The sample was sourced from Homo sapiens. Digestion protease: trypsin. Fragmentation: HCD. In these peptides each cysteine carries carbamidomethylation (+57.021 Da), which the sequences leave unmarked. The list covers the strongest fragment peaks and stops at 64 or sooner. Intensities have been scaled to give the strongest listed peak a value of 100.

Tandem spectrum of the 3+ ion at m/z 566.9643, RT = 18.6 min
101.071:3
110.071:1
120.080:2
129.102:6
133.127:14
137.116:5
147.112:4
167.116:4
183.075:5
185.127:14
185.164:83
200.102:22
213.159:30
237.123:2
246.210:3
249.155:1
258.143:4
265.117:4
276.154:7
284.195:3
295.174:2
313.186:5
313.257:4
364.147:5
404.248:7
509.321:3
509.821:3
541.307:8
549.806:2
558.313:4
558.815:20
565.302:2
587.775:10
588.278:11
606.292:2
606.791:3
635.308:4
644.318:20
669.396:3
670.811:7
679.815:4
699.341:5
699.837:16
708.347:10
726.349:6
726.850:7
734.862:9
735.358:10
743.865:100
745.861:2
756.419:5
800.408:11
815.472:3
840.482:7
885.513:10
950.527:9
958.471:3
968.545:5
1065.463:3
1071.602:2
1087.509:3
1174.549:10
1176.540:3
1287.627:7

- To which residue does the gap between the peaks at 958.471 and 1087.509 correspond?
  The residue matching the gap of 129.038 is glutamate (E), residue mass 129.043.

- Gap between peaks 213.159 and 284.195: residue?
  The residue matching the gap of 71.036 is alanine (A), residue mass 71.037.

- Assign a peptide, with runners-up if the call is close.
  VIAQLSECEKHKEK (prob. 99%)

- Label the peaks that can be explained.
  m/z 743.865: y12^2+
m/z 185.164: a2
m/z 213.159: b2
m/z 200.102: internal AQ
m/z 644.318: y10^2+
m/z 699.837: y11-NH3^2+
m/z 185.127: internal IA
m/z 588.278: y9^2+ isotope
m/z 800.408: y13^2+
m/z 735.358: y12-NH3^2+
m/z 587.775: y9^2+
m/z 1174.549: y9
m/z 708.347: y11^2+
m/z 734.862: y12-H2O^2+
m/z 541.307: y4
m/z 1287.627: y10
m/z 276.154: y2
m/z 404.248: y3
m/z 129.102: y1-H2O
m/z 313.186: internal IAQ
m/z 699.341: y11-H2O^2+
m/z 258.143: y2-H2O
m/z 147.112: y1
m/z 635.308: y10-H2O^2+
m/z 284.195: b3
m/z 958.471: y7
m/z 1087.509: y8
m/z 669.396: y5
m/z 101.071: imm Q
m/z 110.071: imm H

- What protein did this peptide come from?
  DNA repair protein RAD50 (RAD50, Q92878), residues 983 to 996.

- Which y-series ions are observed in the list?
  y1, y2, y3, y4, y5, y7, y8, y9, y10, y11, y12 and y13.

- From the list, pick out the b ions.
  b2 and b3.

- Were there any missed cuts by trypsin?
  Yes: after K10 and K12 (2 in all).